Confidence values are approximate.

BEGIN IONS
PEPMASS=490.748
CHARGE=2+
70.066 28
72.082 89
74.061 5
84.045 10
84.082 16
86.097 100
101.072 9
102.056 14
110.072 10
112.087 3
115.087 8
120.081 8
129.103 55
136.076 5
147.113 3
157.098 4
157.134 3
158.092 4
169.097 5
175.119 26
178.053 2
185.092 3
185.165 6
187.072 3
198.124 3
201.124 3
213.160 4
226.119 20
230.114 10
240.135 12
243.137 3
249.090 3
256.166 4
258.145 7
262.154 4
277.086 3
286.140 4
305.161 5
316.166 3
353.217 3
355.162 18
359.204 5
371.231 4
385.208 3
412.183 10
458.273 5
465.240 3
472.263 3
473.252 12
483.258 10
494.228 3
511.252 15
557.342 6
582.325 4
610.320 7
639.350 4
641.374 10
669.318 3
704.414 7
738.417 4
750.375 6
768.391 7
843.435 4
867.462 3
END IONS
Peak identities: y(1)+ = 175.119, y(2)+ = 262.154, y(3)+ = 359.204, y(4)+ = 458.273, y(5)+ = 557.342, y(6)+ = 704.414, b(2)+ = 277.086, y(1)-NH3+ = 158.092, a(2)+ = 249.090, P immonium = 70.066, V immonium = 72.082, E-H2O immonium = 84.045, E immonium = 102.056, R-NH3 immonium = 112.087, F immonium = 120.081
Best match: M[Oxidation]EFVVPSR - 99%
Modified residues: oxidation on M1
Formula: C43H69N11O13S
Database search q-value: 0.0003
Measured neutral mass: 979.481 Da
Order taken from the database: M1-E2

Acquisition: Species of origin: Streptomyces rimosus subsp. rimosus. The protease used was trypsin. MS/MS acquired on Q Exactive HF. Note that fragments of known charge are reported as if singly charged.